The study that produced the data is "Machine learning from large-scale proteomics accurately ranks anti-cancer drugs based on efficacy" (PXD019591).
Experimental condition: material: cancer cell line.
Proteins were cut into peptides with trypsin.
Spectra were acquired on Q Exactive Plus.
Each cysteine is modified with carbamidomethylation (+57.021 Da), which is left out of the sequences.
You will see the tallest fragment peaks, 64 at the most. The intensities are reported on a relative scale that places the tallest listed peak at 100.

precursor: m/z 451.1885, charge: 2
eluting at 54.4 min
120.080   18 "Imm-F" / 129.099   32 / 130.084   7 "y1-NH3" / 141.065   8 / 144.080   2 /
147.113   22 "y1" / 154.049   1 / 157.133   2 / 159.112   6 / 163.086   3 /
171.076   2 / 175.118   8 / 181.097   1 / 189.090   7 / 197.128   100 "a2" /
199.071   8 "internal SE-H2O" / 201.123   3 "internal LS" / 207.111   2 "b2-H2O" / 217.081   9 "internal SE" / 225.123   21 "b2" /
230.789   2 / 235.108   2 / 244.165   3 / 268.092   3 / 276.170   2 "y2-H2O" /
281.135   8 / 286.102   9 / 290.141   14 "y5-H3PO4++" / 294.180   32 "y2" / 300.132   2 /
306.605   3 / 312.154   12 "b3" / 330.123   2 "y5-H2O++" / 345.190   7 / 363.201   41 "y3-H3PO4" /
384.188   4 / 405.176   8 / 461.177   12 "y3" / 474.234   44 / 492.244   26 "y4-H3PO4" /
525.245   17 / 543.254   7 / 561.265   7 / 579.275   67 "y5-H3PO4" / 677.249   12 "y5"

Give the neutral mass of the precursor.
900.362 Da. Working: subtract the proton mass 1.00728 from the m/z, then multiply by 2.

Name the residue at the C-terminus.
Residue: lysine (K).

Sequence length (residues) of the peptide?
Residues: 7.

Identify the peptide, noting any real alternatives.
(-17.03)-QLSES(+79.97)FK [high, 99%]

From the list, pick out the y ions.
y1, y2, y3 and y5.